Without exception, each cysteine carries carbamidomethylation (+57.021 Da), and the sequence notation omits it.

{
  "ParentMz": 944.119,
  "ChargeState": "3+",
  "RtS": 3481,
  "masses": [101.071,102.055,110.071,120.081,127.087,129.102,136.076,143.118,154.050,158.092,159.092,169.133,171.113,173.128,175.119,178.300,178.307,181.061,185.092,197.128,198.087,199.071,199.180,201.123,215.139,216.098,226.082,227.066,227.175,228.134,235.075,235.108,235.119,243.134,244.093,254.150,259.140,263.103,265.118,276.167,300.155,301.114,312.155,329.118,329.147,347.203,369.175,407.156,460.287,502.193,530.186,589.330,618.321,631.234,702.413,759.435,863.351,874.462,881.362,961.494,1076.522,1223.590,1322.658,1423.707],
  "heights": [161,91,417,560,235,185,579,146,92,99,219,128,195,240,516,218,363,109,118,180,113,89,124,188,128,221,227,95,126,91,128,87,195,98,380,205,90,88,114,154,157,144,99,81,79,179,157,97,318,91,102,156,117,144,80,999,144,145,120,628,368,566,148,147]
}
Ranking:
1. QDYGTTSQINEGLTVFDSDGLELATR (prob. 99%)
Modifications: none
Formula: C120H188N32O47
Matched intensity: 69%
From protein: Uncharacterized protein (D2DT20)
Organism: Scylla paramamosain
Observed mass: 2829.335 Da
Residues the ladder does not order: Q1-D2, G4-Q8, I9-L13
Matched peaks: a1 = 101.07 | E immonium = 102.06 | F immonium = 120.08 | Y immonium = 136.08 | int GL-CO = 143.12 | y1-NH3 = 158.09 | int GL = 171.11 | int TV-CO = 173.13 | y1 = 175.12 | int LT-H2O = 197.13 | int TV = 201.12 | int LT = 215.14 | a2 = 216.10 | b2-H2O = 226.08 | b2-NH3 = 227.07 | int IN = 228.13 | int FD-CO = 235.11 | int LE = 243.13 | b2 = 244.09 | y2-NH3 = 259.14 | int FD = 263.10 | y2 = 276.17 | int EGL = 300.16 | int NEG = 301.11 | y3 = 347.20 | b3 = 407.16 | y4 = 460.29 | y5 = 589.33 | y6 = 702.41 | y7 = 759.44 | b8-H2O = 863.35 | y8 = 874.46 | b8 = 881.36 | y9 = 961.49 | y10 = 1076.52 | y11 = 1223.59 | y12 = 1322.66 | y13 = 1423.71

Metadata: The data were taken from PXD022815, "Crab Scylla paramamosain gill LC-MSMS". The material is from Scylla paramamosain. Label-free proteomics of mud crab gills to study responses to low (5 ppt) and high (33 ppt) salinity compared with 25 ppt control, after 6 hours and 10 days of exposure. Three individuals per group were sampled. Protease for the digest: trypsin. The peptide ions were fragmented by HCD; the mass spectrometer was Orbitrap Fusion Lumos.